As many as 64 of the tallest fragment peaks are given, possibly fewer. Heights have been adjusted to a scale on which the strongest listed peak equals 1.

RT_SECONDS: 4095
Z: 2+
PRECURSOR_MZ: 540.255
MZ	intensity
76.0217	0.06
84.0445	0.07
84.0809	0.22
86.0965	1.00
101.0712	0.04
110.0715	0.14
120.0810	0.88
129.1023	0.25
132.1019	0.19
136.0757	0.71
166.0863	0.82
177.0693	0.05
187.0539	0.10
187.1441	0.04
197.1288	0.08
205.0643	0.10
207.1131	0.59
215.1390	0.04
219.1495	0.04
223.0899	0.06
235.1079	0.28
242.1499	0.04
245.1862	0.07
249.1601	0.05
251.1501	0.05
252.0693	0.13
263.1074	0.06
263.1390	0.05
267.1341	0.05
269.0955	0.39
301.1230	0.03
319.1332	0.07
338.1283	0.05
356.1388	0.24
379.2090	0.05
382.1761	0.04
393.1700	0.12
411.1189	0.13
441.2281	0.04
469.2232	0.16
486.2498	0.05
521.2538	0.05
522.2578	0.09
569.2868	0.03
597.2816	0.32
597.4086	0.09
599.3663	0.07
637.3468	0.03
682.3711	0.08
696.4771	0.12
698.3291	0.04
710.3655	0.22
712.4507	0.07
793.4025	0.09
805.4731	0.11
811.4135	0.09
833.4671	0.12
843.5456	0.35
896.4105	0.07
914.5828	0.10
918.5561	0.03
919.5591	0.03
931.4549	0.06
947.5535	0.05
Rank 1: SMHLQLTCF [99%]
Modified residues: none
Chemical formula: C47H74N12O13S2
Bond coverage: 6 of 8
Protein match: Exocyst complex component 2 (EXOC2, Q96KP1)
Residues: 906-914
Species: Homo sapiens
Observed mass: 1078.495 Da
Residues whose order the peaks leave open: S1-H3
Marked peaks: 86.10 is imm. L/I | 120.08 is imm. F | 166.09 is y1 | 269.10 is y2 | 597.28 is b5 | 356.14 is b3 | 710.37 is b6 | 469.22 is b4 | 110.07 is imm. H | 205.06 is internal-TC | 187.05 is internal-TC-18 | 811.41 is b7 | 793.40 is b7-18 | 197.13 is internal-LT-18 | 682.37 is a6 | 84.04 is imm. Q-17 | 896.41 is b8-18 | 251.15 is internal-HL | 338.13 is b3-18 | 177.07 is internal-TC-28 | 379.21 is internal-HLQ | 215.14 is internal-LT | 242.15 is internal-LQ | 187.14 is internal-LT-28 | 101.07 is imm. Q | 441.23 is a4 | 569.29 is a5
Likely also present: YAFVRPVIL, 2+, precursor 539.33. Ions: 132.10 is y1 | 235.11 is b2 | 245.19 is y2 | 382.18 is b3 | 597.41 is y5 | 637.35 is b5 | 696.48 is y6 | 833.47 is b7 | 843.55 is y7 | 914.58 is y8

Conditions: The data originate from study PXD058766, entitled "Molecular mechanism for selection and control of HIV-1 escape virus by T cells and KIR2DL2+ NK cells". The study's record names Homo sapiens and Human immunodeficiency virus 1. Recorded for this sample: strain: CD4.221-C*12:02; material: B lymphoblastoid cells; treatment: HIV-1 NL4-3 PolV472A infection; genotype: virus Pol V472A mutant; time: 3 days post infection; extract: HLA class I peptides (W6/32 immunoprecipitation); fraction: even fraction pool. These peptides were analyzed without prior protease digestion. What were the spectra measured on? Q Exactive HF.